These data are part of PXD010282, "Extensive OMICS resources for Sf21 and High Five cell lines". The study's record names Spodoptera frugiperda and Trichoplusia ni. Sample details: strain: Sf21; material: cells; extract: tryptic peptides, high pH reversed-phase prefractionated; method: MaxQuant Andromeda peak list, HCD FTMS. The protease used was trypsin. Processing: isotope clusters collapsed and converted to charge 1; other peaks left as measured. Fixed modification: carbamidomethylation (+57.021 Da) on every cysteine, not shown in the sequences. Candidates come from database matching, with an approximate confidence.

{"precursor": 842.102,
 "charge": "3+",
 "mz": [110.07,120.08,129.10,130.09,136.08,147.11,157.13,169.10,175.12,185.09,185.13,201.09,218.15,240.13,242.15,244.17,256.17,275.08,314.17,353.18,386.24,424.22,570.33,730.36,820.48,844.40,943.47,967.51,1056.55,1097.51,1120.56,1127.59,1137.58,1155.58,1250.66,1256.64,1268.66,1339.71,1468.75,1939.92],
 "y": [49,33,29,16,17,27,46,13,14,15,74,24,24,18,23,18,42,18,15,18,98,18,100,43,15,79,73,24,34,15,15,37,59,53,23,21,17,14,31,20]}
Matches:
1) LAAISNHLM(ox)TSLAEIVNCPSPAAK (confident)
Modified residues: oxidation on M9; Calculated monoisotopic mass: 2523.2825 Da; Intensity explained: 88%; Neutral mass: 2523.284 Da
Peak assignments:
| m/z | ion |
|---|---|
| 110.07 | immonium H |
| 129.10 | y1-H2O |
| 130.09 | y1-NH3 |
| 147.11 | y1 |
| 157.13 | a2 |
| 169.10 | PA internal |
| 185.09 | PS internal |
| 185.13 | b2 |
| 201.09 | AE internal |
| 218.15 | y2 |
| 240.13 | PAA internal |
| 256.17 | b3 |
| 275.08 | NC internal |
| 314.17 | LAE internal |
| 353.18 | PSPA internal |
| 386.24 | y4 |
| 424.22 | PSPAA internal |
| 570.33 | b6 |
| 730.36 | y7 |
| 820.48 | b8 |
| 844.40 | y8 |
| 943.47 | y9 |
| 967.51 | b9 |
| 1056.55 | y10 |
| 1127.59 | a11 |
| 1137.58 | b11-H2O |
| 1155.58 | b11 |
| 1250.66 | b12-H2O |
| 1256.64 | y12 |
| 1268.66 | b12 |
| 1339.71 | b13 |
| 1468.75 | b14 |